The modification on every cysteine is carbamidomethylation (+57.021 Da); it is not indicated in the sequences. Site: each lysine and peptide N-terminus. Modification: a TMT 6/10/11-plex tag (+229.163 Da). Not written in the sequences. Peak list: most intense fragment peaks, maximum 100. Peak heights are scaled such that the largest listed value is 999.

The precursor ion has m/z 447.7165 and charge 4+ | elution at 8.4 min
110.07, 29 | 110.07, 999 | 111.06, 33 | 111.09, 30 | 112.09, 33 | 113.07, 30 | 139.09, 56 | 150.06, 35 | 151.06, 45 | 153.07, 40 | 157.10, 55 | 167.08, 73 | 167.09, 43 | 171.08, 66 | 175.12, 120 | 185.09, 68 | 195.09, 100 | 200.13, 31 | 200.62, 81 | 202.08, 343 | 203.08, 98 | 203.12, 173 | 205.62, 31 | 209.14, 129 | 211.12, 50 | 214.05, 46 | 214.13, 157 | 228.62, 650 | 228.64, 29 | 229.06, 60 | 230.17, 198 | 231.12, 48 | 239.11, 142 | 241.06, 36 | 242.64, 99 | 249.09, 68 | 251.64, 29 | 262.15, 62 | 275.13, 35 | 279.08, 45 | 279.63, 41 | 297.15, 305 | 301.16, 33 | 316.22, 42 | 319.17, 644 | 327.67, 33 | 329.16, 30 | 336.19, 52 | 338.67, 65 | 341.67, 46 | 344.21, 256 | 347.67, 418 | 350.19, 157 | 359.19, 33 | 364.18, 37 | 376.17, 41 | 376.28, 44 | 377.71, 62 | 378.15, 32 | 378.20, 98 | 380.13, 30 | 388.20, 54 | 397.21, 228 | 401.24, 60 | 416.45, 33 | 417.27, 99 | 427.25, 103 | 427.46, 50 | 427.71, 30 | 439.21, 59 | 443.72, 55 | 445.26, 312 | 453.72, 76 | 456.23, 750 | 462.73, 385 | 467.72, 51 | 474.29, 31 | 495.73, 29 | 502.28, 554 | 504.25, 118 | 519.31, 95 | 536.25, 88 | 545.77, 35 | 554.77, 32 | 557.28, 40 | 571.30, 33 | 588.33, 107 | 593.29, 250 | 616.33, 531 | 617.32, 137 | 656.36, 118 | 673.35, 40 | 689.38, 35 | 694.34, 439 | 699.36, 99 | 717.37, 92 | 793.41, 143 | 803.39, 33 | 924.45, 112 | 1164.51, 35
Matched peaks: {"y1 +R": 175.12, "y2 +S": 262.15, "y3 +G": 319.17, "y4 +H": 456.23, "y4++": 228.62, "y5 +H": 593.29, "y5++": 297.15, "y6 +T": 694.34, "y6++": 347.67, "y7 +V": 793.41, "y7++": 397.21, "y8 +M": 924.45, "y8++": 462.73, "y9++ +M[Oxidation]": 536.25, "b1 +N": 344.21, "b2 +T": 445.26, "b3 +G": 502.28, "b4 +N": 616.33, "b5 +T": 717.37, "y3-H2O": 301.16, "y4-NH3": 439.21, "y6-H2O++": 338.67, "y7-H2O++": 388.20, "y8-H2O++": 453.72, "y9-CH4SO++": 504.25, "b2-H2O": 427.25, "b5-H2O": 699.36, "a1": 316.22, "a2": 417.27, "a3": 474.29, "a4": 588.33, "a5": 689.38, "int(HG-CO)": 167.09, "int(HG)": 195.09, "int(MV-CO)": 203.12, "int(TH-CO)": 211.12, "int(MV)": 231.12, "int(TH)": 239.11, "int(TM[Oxidation])": 249.09, "int(HH)": 275.13, "int(M[Oxidation]M)": 279.08, "int(THH)": 376.17, "int(M[Oxidation]MV)": 378.15, "int(TM[Oxidation]M)": 380.13, "imm H": 110.07, "imm R-NH3": 112.09, "tag ion": 230.17}
Ranking:
* NTGNTM[Oxidation]MVTHHGSR	secure
Modifications: oxidation on M6
Molecular formula: C68[13C]4H119N24[15N]O24S2
Explained intensity: 74%
Backbone bonds with an ion: 13 of 13
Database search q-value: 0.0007
Residues whose order the peaks leave open: none

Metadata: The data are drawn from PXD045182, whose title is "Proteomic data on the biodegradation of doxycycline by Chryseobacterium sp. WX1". The analysed material came from Chryseobacterium sp. P567. Experimental condition: strain: WX1; material: cells; time: 24 h; medium: doxycycline degradation medium. Digestion was done with trypsin. The measurements used Orbitrap Exploris 480 as the mass spectrometer and HCD for fragmentation.